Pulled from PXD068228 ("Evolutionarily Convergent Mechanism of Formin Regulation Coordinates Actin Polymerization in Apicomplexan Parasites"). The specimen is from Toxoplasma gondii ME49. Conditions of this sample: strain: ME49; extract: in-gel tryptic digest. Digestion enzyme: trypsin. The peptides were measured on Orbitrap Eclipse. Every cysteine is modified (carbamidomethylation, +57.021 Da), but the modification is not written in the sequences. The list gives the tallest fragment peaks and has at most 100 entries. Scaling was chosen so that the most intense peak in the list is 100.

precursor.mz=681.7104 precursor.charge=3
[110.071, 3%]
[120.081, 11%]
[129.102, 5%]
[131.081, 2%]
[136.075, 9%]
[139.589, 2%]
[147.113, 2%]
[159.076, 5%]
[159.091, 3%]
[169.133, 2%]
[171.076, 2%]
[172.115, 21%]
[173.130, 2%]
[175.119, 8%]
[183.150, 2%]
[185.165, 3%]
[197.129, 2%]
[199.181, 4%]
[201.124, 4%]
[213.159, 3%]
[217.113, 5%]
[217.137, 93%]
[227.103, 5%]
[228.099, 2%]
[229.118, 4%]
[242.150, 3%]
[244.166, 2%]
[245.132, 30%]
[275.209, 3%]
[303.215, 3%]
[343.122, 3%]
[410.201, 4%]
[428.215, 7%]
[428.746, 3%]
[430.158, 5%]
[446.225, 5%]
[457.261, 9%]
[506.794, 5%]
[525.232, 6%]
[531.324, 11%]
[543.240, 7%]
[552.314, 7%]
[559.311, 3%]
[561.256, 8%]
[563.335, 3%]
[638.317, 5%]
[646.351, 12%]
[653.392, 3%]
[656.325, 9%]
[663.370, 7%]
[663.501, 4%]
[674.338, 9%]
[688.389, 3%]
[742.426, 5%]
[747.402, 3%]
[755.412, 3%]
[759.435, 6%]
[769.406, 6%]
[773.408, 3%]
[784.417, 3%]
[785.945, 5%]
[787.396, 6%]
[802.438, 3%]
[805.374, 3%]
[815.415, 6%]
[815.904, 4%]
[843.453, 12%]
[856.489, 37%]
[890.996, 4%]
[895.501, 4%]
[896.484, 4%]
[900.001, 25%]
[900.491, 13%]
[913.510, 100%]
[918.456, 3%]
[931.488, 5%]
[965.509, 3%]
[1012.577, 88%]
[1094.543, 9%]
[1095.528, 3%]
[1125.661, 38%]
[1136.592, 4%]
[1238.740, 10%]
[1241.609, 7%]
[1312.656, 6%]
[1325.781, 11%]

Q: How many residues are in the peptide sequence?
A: The peptide has 19 residues.

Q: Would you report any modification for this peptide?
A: No, there is none to report.

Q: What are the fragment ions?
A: 131.081 [int GT-CO], 159.076 [int GT], 173.130 [int SL-CO], 175.119 [y1], 185.165 [int IV-CO], 201.124 [int SL], 213.159 [int IV], 217.137 [a2], 229.118 [int ID], 245.132 [b2], 303.215 [y2], 428.746 [y7++], 457.261 [y8++], 506.794 [y9++], 531.324 [y4], 563.335 [y10++], 646.351 [y5], 742.426 [y14++], 759.435 [y6], 785.945 [y15++], 805.374 [b8], 843.453 [y16++], 856.489 [y7], 890.996 [y17-H2O++], 895.501 [y8-H2O], 896.484 [y8-NH3], 900.001 [y17++], 913.510 [y8], 918.456 [b9], 1012.577 [y9], 1125.661 [y10], 1238.740 [y11], 1325.781 [y12]

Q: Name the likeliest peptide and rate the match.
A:
1. MIIDSGTSLIVGPLDEVKR 0.99

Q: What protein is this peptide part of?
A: Aspartic protease 1 (ASP1, Q6PTV2), residues 473 to 491 (not unique: other genes encoding it, 1).

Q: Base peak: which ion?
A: The peak at m/z 913.510 is y8: the last 8 residues (GPLDEVKR), charge 1+.

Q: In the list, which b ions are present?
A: b2, b8 and b9.

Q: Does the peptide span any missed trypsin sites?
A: 1, namely after K18.